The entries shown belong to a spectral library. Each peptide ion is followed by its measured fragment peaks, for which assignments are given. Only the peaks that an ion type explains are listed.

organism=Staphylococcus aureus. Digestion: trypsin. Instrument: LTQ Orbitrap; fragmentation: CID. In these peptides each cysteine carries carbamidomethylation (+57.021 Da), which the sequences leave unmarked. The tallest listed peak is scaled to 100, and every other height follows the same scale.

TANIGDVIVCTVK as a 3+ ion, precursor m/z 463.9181
147.113	2.4 y(1)
254.134	3.5 y(4)++
303.668	15.0 y(5)++
347.230	2.7 y(3)
360.210	51.9 y(6)++
409.745	8.3 y(7)++
507.261	23.8 y(4)
552.307	2.6 y(10)++
572.268	22.7 b(6)
606.329	100.0 y(5)
609.333	10.3 y(11)++
654.310	12.5 b(7)-NH3
671.337	57.5 b(7)
719.413	33.7 y(6)
767.394	4.5 b(8)-NH3
784.421	8.9 b(8)
Match confidence: 99%

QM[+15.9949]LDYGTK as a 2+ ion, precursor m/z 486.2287
259.075	10.4 b(2)-NH3
276.102	1.5 b(2)
305.182	9.7 y(3)
372.159	7.2 b(3)-NH3
422.203	1.6 y(7)++
451.219	1.4 y(4)-NH3
468.245	14.7 y(4)
477.224	100.0 precursor-H2O++
504.212	2.2 b(4)
565.260	1.1 y(5)-H2O
583.272	11.0 y(5)
650.250	5.4 b(5)-NH3
696.356	11.8 y(6)
Match confidence: 99%

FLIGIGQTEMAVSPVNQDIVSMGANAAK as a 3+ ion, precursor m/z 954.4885
403.230	2.8 y(4)
474.268	4.8 y(5)
531.289	20.8 y(6)
544.350	3.4 b(5)
554.257	3.1 internal PVNQD
659.825	4.0 y(13)++
662.329	14.5 y(7)
749.362	53.7 y(8)
757.885	40.6 y(15)++
758.387	55.3 y(15)++ M+1
792.893	5.6 y(16)-NH3++
793.390	10.4 y(16)-NH3++ M+1
801.402	55.9 y(16)++
801.903	100.0 y(16)++ M+1
830.480	2.7 b(8)
848.429	35.4 y(9)
886.452	3.5 y(18)++
959.515	3.0 b(9)
961.512	4.4 y(10)
962.517	4.9 y(10) M+1
1059.511	2.9 y(11)-NH3
1076.541	11.7 y(11)
1090.560	11.5 b(10)
1151.057	3.3 y(23)-NH3++
1161.593	11.9 b(11)
1162.600	13.6 b(11) M+1
1204.602	4.1 y(12)
1205.603	4.7 y(12) M+1
1242.648	7.1 b(12)-H2O
1243.660	9.6 b(12)-H2O M+1
1260.667	79.2 b(12)
1261.669	87.0 b(12) M+1
1292.630	3.5 y(26)-NH3++
1318.643	7.1 y(13)
1329.688	8.4 b(13)-H2O
1330.689	10.1 b(13)-H2O M+1
1347.698	29.3 b(13)
1348.702	32.5 y(27)-H2O++
1514.767	9.5 y(15)
1515.768	10.0 y(15) M+1
1543.823	4.3 b(15)
1544.820	6.9 b(15) M+1
1601.798	7.4 y(16)
1602.798	9.8 y(16) M+1
Match confidence: 99%